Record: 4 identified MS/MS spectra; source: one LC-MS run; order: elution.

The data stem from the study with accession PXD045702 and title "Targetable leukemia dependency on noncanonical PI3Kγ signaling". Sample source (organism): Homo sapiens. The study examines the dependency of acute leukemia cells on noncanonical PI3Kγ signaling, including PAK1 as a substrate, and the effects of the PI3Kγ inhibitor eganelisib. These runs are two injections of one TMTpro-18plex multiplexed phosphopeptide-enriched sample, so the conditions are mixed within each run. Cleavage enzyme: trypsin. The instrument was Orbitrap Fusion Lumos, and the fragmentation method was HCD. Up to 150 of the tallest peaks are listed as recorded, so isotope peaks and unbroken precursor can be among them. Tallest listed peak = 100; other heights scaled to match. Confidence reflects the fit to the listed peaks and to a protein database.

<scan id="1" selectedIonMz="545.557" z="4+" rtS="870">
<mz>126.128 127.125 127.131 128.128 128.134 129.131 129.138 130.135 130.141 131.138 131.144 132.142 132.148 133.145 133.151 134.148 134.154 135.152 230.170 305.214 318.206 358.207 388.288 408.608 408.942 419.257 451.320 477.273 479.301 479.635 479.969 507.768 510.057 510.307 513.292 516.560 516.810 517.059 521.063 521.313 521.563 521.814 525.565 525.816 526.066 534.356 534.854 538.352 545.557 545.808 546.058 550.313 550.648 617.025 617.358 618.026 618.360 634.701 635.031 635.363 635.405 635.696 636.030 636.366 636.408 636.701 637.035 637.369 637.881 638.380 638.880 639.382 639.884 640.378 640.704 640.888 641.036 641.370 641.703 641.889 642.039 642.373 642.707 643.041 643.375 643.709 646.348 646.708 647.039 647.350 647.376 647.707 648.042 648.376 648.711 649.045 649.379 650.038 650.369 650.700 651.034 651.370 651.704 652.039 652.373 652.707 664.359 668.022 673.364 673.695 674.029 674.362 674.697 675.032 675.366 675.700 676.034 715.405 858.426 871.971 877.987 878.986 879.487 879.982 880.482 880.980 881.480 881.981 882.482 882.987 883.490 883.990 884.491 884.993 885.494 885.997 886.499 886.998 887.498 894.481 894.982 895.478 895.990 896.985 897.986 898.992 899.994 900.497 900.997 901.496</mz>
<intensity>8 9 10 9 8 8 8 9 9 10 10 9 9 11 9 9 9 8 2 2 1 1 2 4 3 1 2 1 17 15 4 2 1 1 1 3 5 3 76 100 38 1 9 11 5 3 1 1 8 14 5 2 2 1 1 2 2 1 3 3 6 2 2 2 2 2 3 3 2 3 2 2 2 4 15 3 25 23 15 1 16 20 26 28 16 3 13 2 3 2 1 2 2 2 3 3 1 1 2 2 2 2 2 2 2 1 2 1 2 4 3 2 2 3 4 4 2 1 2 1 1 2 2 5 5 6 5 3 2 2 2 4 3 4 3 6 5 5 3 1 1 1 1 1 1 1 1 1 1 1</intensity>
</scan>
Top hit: [+304.2071]-NTGS[+79.9663]PDRK[+304.2071]PSK[+304.2071], 0.85 or [+304.2071]-NT[+79.9663]GSPDRK[+304.2071]PSK[+304.2071], 0.15
Cleavages seen: 7 of 10
From protein: Tyrosine-protein kinase BAZ1B (BAZ1B, Q9UIG0)
Protein's organism: Homo sapiens
Residues the ladder does not order: T2-S4, P5-D6
Fragment annotation, taking the likeliest candidate:
mz,ion
451.320,y1 +K[+304.2071]
538.352,y2 +S
635.405,y3 +P
318.206,y3 2+
534.356,y4 2+ +K[+304.2071]
408.608,y5 3+ +R
479.301,y7 3+ +PD
419.257,b1 +[+304.2071]-N
871.971,y10-H2O 2+
646.348,b4-H3PO4
858.426,b6-H3PO4
507.768,b7-H3PO4 2+
521.063,parent-H3PO4 4+
545.557,parent 4+
305.214,cleaved tag
126.128,reporter ion
127.125,reporter ion
127.131,reporter ion
128.128,reporter ion
128.134,reporter ion
129.131,reporter ion
129.138,reporter ion
130.135,reporter ion
130.141,reporter ion
131.138,reporter ion
131.144,reporter ion
132.142,reporter ion
132.148,reporter ion
133.145,reporter ion
133.151,reporter ion
134.148,reporter ion
134.154,reporter ion
135.152,reporter ion
408.942,y5 3+ 13C
479.635,y7 3+ 13C
479.969,y7 3+ 13C2
521.313,parent-H3PO4 4+ 13C
521.563,parent-H3PO4 4+ 13C2
521.814,parent-H3PO4 4+ 13C3
534.854,y4 2+ 13C
545.808,parent 4+ 13C
546.058,parent 4+ 13C2
647.350,b4-H3PO4 13C

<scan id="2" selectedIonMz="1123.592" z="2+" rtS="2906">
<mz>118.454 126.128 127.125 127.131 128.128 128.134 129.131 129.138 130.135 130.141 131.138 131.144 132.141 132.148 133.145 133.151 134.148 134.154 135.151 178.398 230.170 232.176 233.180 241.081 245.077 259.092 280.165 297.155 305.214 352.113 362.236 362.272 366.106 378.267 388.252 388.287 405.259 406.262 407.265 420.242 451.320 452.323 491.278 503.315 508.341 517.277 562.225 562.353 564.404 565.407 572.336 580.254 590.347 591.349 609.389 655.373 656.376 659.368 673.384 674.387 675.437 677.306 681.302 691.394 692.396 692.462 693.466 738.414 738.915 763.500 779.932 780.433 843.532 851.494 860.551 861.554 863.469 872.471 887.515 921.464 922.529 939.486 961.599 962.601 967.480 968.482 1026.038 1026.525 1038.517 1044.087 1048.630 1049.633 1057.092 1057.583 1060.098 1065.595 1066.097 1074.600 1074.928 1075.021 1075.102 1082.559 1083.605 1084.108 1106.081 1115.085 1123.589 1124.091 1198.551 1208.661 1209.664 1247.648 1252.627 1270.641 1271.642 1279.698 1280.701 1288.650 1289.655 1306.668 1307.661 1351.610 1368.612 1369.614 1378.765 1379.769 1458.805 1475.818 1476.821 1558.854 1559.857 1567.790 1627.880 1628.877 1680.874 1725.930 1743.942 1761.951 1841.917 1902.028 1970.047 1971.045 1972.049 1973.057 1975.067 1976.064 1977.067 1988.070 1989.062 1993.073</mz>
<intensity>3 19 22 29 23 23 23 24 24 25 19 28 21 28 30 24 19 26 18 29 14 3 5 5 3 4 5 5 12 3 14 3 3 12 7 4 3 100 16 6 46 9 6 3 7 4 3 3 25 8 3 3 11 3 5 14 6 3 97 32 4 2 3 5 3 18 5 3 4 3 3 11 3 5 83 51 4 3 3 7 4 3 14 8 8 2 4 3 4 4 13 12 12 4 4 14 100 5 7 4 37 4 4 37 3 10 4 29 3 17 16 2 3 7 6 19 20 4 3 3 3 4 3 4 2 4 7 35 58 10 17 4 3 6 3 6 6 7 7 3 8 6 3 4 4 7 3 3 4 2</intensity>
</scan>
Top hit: [+304.2071]-TPST[+79.9663]PVAC[+57.0215]STPAQLK[+304.2071], 0.99
Cleavages seen: 14 of 14
From protein: ATPase family AAA domain-containing protein 2 (ATAD2, Q6PL18)
Protein's organism: Homo sapiens
Residues the ladder does not order: none
Fragment annotation:
mz,ion
451.320,y1 +K[+304.2071]
564.404,y2 +L
692.462,y3 +Q
763.500,y4 +A
860.551,y5 +P
961.599,y6 +T
1048.630,y7 +S
1208.661,y8 +C[+57.0215]
1279.698,y9 +A
1378.765,y10 +V
1475.818,y11 +P
738.414,y11 2+
406.262,b1 +[+304.2071]-T
503.315,b2 +P
590.347,b3 +S
967.480,b6 +T[+79.9663]PV
1038.517,b7 +A
1198.551,b8 +C[+57.0215]
675.437,y3-NH3
843.532,y5-NH3
1458.805,y11-NH3
1558.854,y12-H3PO4
779.932,y12-H3PO4 2+
572.336,b3-H2O
673.384,b4-H3PO4
1288.650,b10-H3PO4
1368.612,b10-H2O
378.267,a1
562.353,a3
939.486,a6
1074.600,parent-H3PO4 2+
1115.085,parent-NH3 2+
1123.589,parent 2+
297.155,internal-PAQ
366.106,internal-PST[+79.9663]
562.225,internal-PST[+79.9663]PV
305.214,cleaved tag
126.128,reporter ion
127.125,reporter ion
127.131,reporter ion
128.128,reporter ion
128.134,reporter ion
129.131,reporter ion
129.138,reporter ion
130.135,reporter ion
130.141,reporter ion
131.138,reporter ion
131.144,reporter ion
132.141,reporter ion
132.148,reporter ion
133.145,reporter ion
133.151,reporter ion
134.148,reporter ion
134.154,reporter ion
135.151,reporter ion
407.265,b1 13C
452.323,y1 13C
565.407,y2 13C
591.349,b3 13C
674.387,b4-H3PO4 13C
693.466,y3 13C
738.915,y11 2+ 13C
861.554,y5 13C
962.601,y6 13C
968.482,b6 13C
1049.633,y7 13C
1209.664,y8 13C
1280.701,y9 13C
1289.655,b10-H3PO4 13C
1369.614,b10-H2O 13C
1379.769,y10 13C
1476.821,y11 13C
1559.857,y12-H3PO4 13C

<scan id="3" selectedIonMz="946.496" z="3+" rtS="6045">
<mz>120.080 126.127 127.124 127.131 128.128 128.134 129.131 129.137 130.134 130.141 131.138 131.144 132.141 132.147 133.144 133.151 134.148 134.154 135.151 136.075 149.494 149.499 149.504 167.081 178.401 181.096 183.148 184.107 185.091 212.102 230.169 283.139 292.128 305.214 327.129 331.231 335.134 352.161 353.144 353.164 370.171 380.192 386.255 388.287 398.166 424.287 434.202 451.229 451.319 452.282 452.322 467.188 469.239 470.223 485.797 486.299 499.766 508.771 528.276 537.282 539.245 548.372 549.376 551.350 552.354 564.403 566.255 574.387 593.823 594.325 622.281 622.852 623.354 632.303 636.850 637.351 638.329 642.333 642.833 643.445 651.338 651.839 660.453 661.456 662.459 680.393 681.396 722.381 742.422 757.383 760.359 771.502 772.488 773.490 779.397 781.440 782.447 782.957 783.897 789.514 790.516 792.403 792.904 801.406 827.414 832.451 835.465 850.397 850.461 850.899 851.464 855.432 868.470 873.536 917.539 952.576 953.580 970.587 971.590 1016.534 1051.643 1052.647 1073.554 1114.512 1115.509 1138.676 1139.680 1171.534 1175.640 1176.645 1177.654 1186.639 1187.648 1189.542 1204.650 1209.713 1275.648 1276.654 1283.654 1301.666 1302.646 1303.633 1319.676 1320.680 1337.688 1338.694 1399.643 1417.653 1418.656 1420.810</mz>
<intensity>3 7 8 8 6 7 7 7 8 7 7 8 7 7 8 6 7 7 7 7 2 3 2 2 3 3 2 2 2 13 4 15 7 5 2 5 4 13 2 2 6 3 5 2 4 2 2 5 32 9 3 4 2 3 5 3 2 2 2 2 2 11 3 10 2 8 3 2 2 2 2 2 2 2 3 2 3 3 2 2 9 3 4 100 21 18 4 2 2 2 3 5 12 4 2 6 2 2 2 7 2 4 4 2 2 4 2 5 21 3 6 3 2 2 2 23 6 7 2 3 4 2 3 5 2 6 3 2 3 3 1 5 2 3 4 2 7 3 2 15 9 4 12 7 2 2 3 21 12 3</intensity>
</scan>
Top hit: [+304.2071]-FVETS[+79.9663]PSGLDPNASVYQPLK[+304.2071], 0.98
Cleavages seen: 14 of 19
From protein: Macoilin (MACO1, Q8N5G2)
Protein's organism: Homo sapiens
Residues the ladder does not order: S5-G8, L9-D10, P11-N12
Fragment annotation:
mz,ion
451.319,y1 +K[+304.2071]
564.403,y2 +L
661.456,y3 +P
331.231,y3 2+
789.514,y4 +Q
952.576,y5 +Y
1051.643,y6 +V
1138.676,y7 +S
1209.713,y8 +A
1420.810,y10 +PN
452.282,b1 +[+304.2071]-F
551.350,b2 +V
680.393,b3 +E
781.440,b4 +T
1189.542,b8
1417.653,b10 +LD
643.445,y3-H2O
771.502,y4-H2O
772.488,y4-NH3
850.461,b5-H3PO4
1114.512,b7-H2O
1171.534,b8-H2O
1204.650,b9-H3PO4
1319.676,b10-H3PO4
1399.643,b10-H2O
424.287,a1
167.081,internal-PS-H2O
184.107,internal-PN-CO
185.091,internal-PS
212.102,internal-PN
283.139,internal-PNA
292.128,internal-YQ
327.129,internal-DPN
370.171,internal-PNAS
398.166,internal-DPNA
469.239,internal-PNASV
470.223,internal-PSGLD
632.303,internal-PNASVY
120.080,imm(F)
136.075,imm(Y)
305.214,cleaved tag
126.127,reporter ion
127.124,reporter ion
127.131,reporter ion
128.128,reporter ion
128.134,reporter ion
129.131,reporter ion
129.137,reporter ion
130.134,reporter ion
130.141,reporter ion
131.138,reporter ion
131.144,reporter ion
132.141,reporter ion
132.147,reporter ion
133.144,reporter ion
133.151,reporter ion
134.148,reporter ion
134.154,reporter ion
135.151,reporter ion
452.322,y1 13C
552.354,b2 13C
662.459,y3 13C
681.396,b3 13C
773.490,y4-NH3 13C
782.447,b4 13C
790.516,y4 13C
851.464,b5-H3PO4 13C
953.580,y5 13C
1052.647,y6 13C
1115.509,b7-H2O 13C
1139.680,y7 13C
1320.680,b10-H3PO4 13C
1418.656,b10 13C

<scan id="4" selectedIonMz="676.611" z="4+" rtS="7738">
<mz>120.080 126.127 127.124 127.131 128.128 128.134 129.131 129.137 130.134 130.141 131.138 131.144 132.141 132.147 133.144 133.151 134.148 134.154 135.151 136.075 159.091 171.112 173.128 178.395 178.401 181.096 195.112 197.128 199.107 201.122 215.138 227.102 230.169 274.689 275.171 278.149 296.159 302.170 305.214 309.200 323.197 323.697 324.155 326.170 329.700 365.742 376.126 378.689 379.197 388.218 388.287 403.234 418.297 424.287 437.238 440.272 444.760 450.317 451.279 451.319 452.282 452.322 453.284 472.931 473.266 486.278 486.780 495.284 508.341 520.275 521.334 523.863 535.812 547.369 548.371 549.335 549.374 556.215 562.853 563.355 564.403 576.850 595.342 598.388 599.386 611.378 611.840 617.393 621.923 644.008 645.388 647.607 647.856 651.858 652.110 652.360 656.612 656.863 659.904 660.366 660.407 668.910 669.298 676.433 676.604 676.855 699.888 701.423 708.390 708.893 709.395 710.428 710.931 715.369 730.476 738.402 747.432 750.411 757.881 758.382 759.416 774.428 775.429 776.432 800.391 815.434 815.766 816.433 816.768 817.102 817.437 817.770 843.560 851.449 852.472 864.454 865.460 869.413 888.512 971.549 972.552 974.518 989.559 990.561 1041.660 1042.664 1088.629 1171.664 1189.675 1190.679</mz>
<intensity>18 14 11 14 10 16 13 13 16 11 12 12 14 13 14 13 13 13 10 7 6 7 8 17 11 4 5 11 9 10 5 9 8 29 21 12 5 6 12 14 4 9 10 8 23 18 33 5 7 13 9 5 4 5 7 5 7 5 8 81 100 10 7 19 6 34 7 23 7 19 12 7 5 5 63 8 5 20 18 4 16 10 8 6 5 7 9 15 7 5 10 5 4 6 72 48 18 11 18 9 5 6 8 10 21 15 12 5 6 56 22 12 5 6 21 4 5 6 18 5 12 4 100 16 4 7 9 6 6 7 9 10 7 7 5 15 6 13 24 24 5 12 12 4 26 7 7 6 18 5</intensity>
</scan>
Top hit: [+304.2071]-FPPEITVTPPT[+79.9663]PTLLS[+79.9663]PK[+304.2071], 0.99
Cleavages seen: 10 of 17
From protein: Calcineurin-binding protein cabin-1 (CABIN1, Q9Y6J0)
Protein's organism: Homo sapiens
Residues the ladder does not order: P3-E4, P9-L15
Fragment annotation:
mz,ion
451.319,y1 +K[+304.2071]
548.371,y2 +P
274.689,y2 2+
715.369,y3 +S[+79.9663]
757.881,y10 2+
452.282,b1 +[+304.2071]-F
549.335,b2 +P
775.429,b4 +PE
888.512,b5 +I
989.559,b6 +T
1088.629,b7 +V
1189.675,b8 +T
617.393,y3-H3PO4
309.200,y3-H3PO4 2+
730.476,y4-H3PO4
365.742,y4-H3PO4 2+
843.560,y5-H3PO4
1041.660,y7-H3PO4
611.840,y8-H3PO4 2+
660.366,y9-H3PO4 2+
708.893,y10-H3PO4 2+
759.416,y11-H3PO4 2+
971.549,b6-H2O
1171.664,b8-H2O
424.287,a1
521.334,a2
747.432,a4
171.112,internal-TP-CO
173.128,internal-TV-CO
181.096,internal-TP-H2O
195.112,internal-PP
197.128,internal-IT-H2O
199.107,internal-TP
201.122,internal-TV
215.138,internal-IT
227.102,internal-PE
278.149,internal-TPP-H2O
296.159,internal-TPP
302.170,internal-TVT
324.155,internal-PPE
376.126,internal-PPT[+79.9663]
437.238,internal-PPEI
120.080,imm(F)
305.214,cleaved tag
126.127,reporter ion
127.124,reporter ion
127.131,reporter ion
128.128,reporter ion
128.134,reporter ion
129.131,reporter ion
129.137,reporter ion
130.134,reporter ion
130.141,reporter ion
131.138,reporter ion
131.144,reporter ion
132.141,reporter ion
132.147,reporter ion
133.144,reporter ion
133.151,reporter ion
134.148,reporter ion
134.154,reporter ion
135.151,reporter ion
452.322,y1 13C
453.284,b1 13C
549.374,y2 13C
709.395,y10-H3PO4 2+ 13C
758.382,y10 2+ 13C
776.432,b4 13C
972.552,b6-H2O 13C
990.561,b6 13C
1042.664,y7-H3PO4 13C
1190.679,b8 13C